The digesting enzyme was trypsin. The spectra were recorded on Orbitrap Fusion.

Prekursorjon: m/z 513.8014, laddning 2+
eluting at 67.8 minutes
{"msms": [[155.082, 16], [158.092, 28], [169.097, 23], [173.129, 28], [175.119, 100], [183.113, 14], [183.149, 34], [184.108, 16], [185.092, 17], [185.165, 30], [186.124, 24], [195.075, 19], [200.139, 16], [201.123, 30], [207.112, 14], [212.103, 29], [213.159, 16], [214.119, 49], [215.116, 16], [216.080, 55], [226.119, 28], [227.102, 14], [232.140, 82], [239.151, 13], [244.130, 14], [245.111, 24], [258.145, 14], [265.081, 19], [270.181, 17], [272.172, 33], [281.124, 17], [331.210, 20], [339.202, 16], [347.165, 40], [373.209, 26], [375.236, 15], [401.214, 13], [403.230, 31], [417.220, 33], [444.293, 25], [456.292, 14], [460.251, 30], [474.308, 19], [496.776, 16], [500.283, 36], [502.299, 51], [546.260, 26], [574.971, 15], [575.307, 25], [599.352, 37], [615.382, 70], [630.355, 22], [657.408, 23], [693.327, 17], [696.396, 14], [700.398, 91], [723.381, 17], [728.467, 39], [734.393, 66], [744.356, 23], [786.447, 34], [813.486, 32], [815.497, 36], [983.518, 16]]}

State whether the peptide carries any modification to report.
No.

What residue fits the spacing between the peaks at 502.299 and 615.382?
Gap of 113.083 observed, consistent with residue mass 113.084 for leucine or isoleucine (L/I).

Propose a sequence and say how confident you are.
NPSILVVER
Probability correct: 0.99
Next best: none

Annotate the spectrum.
* 158.09 = y1-17
* 175.12 = y1
* 184.11 = a2
* 195.08 = b2-17
* 212.10 = b2
* 281.12 = b3-18
* 403.23 = y3
* 502.30 = y4
* 615.38 = y5
* 728.47 = y6
* 815.50 = y7

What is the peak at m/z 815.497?
Ion y7 is the peak at m/z 815.497: the last 7 residues (SILVVER), charge 1+.